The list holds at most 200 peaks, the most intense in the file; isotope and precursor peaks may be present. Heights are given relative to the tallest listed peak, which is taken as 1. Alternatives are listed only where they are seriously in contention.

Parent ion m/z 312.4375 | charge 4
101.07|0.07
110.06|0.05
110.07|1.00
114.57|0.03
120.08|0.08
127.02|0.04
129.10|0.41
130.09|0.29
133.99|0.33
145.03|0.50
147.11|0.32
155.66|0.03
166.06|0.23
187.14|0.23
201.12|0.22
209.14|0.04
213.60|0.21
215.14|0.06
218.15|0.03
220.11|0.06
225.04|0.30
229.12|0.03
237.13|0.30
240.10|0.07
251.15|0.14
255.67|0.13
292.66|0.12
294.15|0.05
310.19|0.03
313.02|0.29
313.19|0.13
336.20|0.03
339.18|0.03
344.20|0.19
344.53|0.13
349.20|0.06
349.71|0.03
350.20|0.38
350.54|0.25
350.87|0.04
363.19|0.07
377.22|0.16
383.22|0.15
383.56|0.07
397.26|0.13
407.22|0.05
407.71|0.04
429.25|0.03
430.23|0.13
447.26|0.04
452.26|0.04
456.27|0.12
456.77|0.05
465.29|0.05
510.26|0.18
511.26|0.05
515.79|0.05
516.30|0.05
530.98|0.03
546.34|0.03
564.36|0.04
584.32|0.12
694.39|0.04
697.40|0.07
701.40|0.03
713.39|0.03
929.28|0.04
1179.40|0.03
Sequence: VVHTILHQTAK (secure)
Chemical formula: C56H95N17O15; Calculated monoisotopic mass: 1245.7194 Da; Error: +1.2 ppm; Cleavages seen: 9 of 10; Protein's organism: Mus musculus; Precursor neutral mass: 1245.721 Da; Order taken from the database: T4-I5
Fragment matches:
- imm. H, 110.07
- y1-18, 129.10
- y9^3, 350.20
- y1, 147.11
- VH internal, 237.13
- y1-17, 130.09
- y9^3 M+1, 350.54
- TI-28 internal, 187.14
- y2-17, 201.12
- y10^3, 383.22
- LH internal, 251.15
- y4-17, 430.23
- y5^2, 292.66
- y5, 584.32
- y8^2, 456.27
- y10^3 M+1, 383.56
- imm. Q, 101.07
- y6, 697.40
- y6^2, 349.20
- TI internal, 215.14
- y9-18^2, 515.79
- HTIL internal, 465.29
- y9-18^2 M+1, 516.30
- VH-28 internal, 209.14
- y4, 447.26
- y9^3 M+2, 350.87
- y6^2 M+1, 349.71
- y4-18, 429.25
- y2, 218.15
- b8^3, 310.19
- b3, 336.20

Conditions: The sample comes from Mus musculus. Peptides were produced with trypsin as the protease. How were the spectra acquired? On Q Exactive HF, using HCD.